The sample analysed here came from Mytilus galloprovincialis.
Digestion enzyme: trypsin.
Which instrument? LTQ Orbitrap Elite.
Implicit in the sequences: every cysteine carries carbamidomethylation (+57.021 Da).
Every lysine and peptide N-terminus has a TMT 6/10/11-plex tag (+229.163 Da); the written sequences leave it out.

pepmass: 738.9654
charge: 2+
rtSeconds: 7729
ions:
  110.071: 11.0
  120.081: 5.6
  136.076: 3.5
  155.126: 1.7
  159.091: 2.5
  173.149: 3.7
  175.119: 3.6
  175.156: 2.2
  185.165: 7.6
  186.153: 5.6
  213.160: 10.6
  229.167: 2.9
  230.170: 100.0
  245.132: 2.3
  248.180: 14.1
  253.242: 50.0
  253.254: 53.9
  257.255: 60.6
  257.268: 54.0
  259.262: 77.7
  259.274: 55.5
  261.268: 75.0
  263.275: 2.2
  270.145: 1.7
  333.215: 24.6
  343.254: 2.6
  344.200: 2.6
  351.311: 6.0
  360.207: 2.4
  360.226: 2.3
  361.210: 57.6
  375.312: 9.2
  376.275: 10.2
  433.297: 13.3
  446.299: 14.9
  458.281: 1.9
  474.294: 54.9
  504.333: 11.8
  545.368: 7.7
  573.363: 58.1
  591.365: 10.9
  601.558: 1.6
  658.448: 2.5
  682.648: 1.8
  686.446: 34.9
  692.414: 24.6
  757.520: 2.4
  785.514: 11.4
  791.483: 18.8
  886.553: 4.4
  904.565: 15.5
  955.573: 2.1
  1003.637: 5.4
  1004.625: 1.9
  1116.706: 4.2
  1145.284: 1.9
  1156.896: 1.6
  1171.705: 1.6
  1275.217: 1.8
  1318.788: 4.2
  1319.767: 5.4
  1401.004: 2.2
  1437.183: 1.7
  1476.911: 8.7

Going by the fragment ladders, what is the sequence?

The precursor m/z of 738.9654 at charge 2+ translates to a neutral mass of 1475.916 Da.

y series | from C-terminus | start H2O + H+ (19.018):
y1 376.275: +357.257 = K(+229.16)
y2 433.297: +57.022 = G
y3 504.333: +71.036 = A
y4 591.365: +87.032 = S
y5 692.414: +101.049 = T
y6 791.483: +99.069 = V
y7 904.565: +113.082 = L/I
y8 1003.637: +99.072 = V
MH+ - last y ion: 473.29 = a gap that may be F + P, or L/I + M, after taking off the terminal +229.16 (this step gives no order)

b series (read from the N-terminus; start 1.007, a proton):
b1 361.210: +360.203 = M with the terminal +229.16
b2 474.294: +113.084 = L/I
b3 573.363: +99.069 = V
b4 686.446: +113.083 = L/I
b5 785.514: +99.068 = V

matched_peptide = MIVIVTSAGK; calculated_mass = 1475.915 Da. The mass differences alone cannot distinguish L from I.

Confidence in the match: confident
Assignments: whole tag at 230.170, a_1+ at 333.215, b_1+ at 361.210, y_1+ at 376.275, y_2+ at 433.297, a_2+ at 446.299, b_2+ at 474.294, y_3+ at 504.333, a_3+ at 545.368, b_3+ at 573.363, y_4+ at 591.365, a_4+ at 658.448, b_4+ at 686.446, y_5+ at 692.414, a_5+ at 757.520, b_5+ at 785.514, y_6+ at 791.483, y_7+ at 904.565, y_8+ at 1003.637